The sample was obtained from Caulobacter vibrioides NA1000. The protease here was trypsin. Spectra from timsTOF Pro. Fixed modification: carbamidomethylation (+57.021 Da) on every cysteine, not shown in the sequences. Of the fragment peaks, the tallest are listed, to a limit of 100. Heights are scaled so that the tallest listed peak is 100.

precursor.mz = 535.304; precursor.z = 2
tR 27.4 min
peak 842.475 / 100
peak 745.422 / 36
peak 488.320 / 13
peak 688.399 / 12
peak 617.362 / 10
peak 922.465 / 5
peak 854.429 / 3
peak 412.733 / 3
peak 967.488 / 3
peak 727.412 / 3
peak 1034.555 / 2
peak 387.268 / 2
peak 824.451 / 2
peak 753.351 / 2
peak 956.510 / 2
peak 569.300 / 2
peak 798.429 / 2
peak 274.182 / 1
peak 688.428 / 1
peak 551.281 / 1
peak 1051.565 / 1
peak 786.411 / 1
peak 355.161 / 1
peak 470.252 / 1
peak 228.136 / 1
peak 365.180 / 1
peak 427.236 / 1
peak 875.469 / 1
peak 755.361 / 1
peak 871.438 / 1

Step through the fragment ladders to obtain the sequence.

The precursor is at m/z 535.304, its charge is 2+, and its neutral mass is 1068.593 Da.

The y-ion series, read from the C-terminus, with a start of 19.018 (water plus a proton):
y? 387.268: +368.250 = an unassigned stretch
y? 488.320: +101.052 = T
y? 617.362: +129.042 = E
y? 688.399: +71.037 = A
y? 745.422: +57.023 = G
y? 842.475: +97.053 = P
y? 956.510: +114.035 = N
MH+ minus the last y ion: 113.09 = L/I

What the steps support is LNPGAET{368.250}; they leave the rest open. L is written for L/I.

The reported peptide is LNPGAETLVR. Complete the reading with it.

Gap 368.250 -> LVR (368.254)
Its calculated mass is 1068.593 Da, and the precursor gives 1068.593.

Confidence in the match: very high
What each peak is: 228.136 (b2) | 355.161 (internal PGAE) | 365.180 (b4-NH3) | 387.268 (y3) | 412.733 (y8-H2O 2+) | 470.252 (y9-NH3 2+) | 488.320 (y4) | 617.362 (y5) | 688.399 (y6) | 727.412 (y7-H2O) | 745.422 (y7) | 842.475 (y8) | 956.510 (y9)